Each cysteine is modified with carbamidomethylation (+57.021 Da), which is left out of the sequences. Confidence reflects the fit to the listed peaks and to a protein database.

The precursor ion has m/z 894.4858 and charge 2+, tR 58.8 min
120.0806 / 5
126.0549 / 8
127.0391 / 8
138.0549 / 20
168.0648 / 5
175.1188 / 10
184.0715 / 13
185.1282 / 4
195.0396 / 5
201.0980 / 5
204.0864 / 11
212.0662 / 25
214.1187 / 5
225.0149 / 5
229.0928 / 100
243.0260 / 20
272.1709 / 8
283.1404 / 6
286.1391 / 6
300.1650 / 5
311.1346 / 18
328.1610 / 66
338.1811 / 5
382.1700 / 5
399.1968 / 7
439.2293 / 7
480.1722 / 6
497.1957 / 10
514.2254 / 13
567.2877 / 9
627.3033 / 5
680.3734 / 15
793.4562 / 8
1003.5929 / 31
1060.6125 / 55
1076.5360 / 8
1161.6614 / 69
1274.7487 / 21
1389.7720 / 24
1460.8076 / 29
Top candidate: NNVADITGPIILQTYR (confidence 0.99)
Modified residues: none | Molecular formula: C79H130N22O25 | Calculated mass: 1786.9577 Da | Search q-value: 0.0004 | Protein match: Neutrophil cytosol factor 1 (Ncf1, Q09014) | Position in protein: 147-162 | Observed mass: 1786.957 Da
Peak identities:
* 175.1188 = y1+
* 201.0980 = a2+
* 212.0662 = b2-NH3+
* 214.1187 = internal-NV
* 229.0928 = b2+
* 286.1391 = internal-VAD
* 300.1650 = a3+
* 311.1346 = b3-NH3+
* 328.1610 = b3+
* 338.1811 = y2+
* 382.1700 = b4-NH3+
* 399.1968 = b4+
* 439.2293 = y3+
* 497.1957 = b5-NH3+
* 514.2254 = b5+
* 567.2877 = y4+
* 627.3033 = b6+
* 680.3734 = y5+
* 793.4562 = y6+
* 1003.5929 = y8+
* 1060.6125 = y9+
* 1161.6614 = y10+
* 1274.7487 = y11+
* 1389.7720 = y12+
* 1460.8076 = y13+

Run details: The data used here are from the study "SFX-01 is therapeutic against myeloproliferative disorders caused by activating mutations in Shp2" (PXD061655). Species: Mus musculus. Recorded for this sample: material: CD11b+ myeloid bone marrow cells; genotype: Ptpn11 D61G heterozygous; time: 2 h; medium: serum-free medium; extract: TiO2-enriched phosphopeptides. For digestion, trypsin was used. Instrument used: Q Exactive.